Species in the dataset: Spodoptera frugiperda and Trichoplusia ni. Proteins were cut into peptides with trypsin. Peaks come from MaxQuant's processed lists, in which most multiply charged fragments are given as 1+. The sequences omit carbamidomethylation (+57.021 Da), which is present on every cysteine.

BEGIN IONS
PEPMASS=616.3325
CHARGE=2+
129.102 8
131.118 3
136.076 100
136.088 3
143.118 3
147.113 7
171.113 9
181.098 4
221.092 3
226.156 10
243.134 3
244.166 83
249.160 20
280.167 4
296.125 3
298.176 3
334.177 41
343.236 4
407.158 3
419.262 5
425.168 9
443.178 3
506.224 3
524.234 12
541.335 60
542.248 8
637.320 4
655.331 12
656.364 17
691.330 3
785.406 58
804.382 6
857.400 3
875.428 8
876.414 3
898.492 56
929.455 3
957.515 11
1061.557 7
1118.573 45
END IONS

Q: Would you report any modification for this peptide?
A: No reportable modification.

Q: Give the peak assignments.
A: 147.113 y1, 244.166 y2, 343.236 y3, 541.335 y5, 656.364 y6, 785.406 y7, 898.492 y8, 1061.557 y9, 1118.573 y10, 171.113 b2, 334.177 b3, 691.330 b6, 129.102 y1-H2O, 226.156 y2-H2O, 143.118 a2, 221.092 internal-GY, 243.134 internal-LE, 280.167 internal-PTV-H2O, 298.176 internal-PTV, 443.178 internal-EDPT, 136.076 immonium Y

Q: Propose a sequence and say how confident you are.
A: LGYLEDPTVPK [very strong]